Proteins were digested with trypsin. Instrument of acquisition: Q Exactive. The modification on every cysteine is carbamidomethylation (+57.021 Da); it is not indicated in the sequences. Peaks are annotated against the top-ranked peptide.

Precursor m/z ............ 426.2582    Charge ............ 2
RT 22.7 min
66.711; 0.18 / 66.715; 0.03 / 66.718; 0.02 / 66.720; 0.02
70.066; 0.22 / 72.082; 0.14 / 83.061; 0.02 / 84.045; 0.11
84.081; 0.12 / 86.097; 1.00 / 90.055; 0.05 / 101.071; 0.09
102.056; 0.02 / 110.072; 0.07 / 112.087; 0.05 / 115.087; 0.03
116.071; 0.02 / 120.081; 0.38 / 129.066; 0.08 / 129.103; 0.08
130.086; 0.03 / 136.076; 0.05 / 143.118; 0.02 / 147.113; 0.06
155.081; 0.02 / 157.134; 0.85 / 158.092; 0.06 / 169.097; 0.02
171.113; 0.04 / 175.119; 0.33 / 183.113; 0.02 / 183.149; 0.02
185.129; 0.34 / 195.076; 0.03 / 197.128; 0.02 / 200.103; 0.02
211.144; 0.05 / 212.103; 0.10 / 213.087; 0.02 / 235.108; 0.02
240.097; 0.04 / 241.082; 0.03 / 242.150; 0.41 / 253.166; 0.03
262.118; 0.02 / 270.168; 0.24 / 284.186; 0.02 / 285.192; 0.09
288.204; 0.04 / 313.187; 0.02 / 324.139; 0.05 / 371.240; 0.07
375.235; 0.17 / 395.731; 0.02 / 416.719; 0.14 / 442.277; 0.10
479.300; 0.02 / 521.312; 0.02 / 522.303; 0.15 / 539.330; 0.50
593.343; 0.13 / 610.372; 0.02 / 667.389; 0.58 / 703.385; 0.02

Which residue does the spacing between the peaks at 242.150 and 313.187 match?
Subtraction gives 71.037, which matches the residue mass of alanine (A) (71.037).

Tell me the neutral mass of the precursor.
850.502 Da, found by subtracting 1.00728 from the m/z and multiplying the difference by 2.

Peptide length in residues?
The peptide is 9 residues long.

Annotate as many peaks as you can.
ion	m/z
y1	175.119
y2	288.204
y4	442.277
y5	539.330
y5^2	270.168
y6	610.372
y7	667.389
b2	185.129
b3	242.150
b4	313.187
y1-NH3	158.092
y5-NH3	522.303
y6-NH3	593.343
a2	157.134
a4	285.192
int(GA-CO)	101.071
int(GA)	129.066
int(LG-CO)	143.118
int(PG)	155.081
int(AP)	169.097
int(LG)	171.113
imm(P)	70.066
imm(L/I)	86.097
imm(R-NH3)	112.087

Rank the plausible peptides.
#1 ALGAPPGIR (high, 99%)

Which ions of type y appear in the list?
y1, y2, y4, y5, y6 and y7.

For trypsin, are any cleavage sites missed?
No missed cleavages.